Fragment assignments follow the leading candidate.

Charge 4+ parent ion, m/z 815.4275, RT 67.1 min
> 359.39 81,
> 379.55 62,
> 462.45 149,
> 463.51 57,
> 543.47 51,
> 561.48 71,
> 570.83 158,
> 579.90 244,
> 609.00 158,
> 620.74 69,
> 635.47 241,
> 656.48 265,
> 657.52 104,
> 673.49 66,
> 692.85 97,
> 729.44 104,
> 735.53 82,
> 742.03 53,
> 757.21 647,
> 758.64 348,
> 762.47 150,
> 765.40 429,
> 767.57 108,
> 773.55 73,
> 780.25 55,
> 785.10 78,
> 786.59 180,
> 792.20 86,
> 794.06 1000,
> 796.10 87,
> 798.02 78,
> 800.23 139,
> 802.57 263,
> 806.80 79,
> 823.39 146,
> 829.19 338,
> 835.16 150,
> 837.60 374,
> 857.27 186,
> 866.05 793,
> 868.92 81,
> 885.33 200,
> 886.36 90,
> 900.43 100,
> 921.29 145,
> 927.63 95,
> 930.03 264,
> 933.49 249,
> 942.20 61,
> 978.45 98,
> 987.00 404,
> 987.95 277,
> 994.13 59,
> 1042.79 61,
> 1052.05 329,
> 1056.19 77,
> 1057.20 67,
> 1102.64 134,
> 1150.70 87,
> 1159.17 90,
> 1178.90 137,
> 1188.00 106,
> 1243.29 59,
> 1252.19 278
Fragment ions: y17++ at 987.00, y20++ at 1159.17, y21++ at 1188.00, y21+++ at 792.20, b6 at 885.33, b7 at 942.20, b14++ at 837.60, y7 or b5 at 757.21, b12++ or y12++ at 765.40, b6 M+1 at 886.36
Rank 1: [TMT6plex]-EPSITQGNTEDQGSGPSETK[TMT6plex]PVVSISR
How sure: 0.90
Chemical formula: C131[13C]8H230N36[15N]2O51
Monoisotopic mass: 3257.6781 Da
Precursor mass error: +0.8 ppm
Protein: Conserved oligomeric Golgi complex subunit 2 (COG2, Q14746)
Order not fixed by the main ion series: E1-Q6, N8-E10, D11-S14, G15-R27

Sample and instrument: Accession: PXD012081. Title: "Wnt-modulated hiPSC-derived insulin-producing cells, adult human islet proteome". This one is from Homo sapiens. For digestion, trypsin was used. Which instrument and fragmentation? Orbitrap Fusion and CID. Fragment m/z values are accurate only to about 0.5.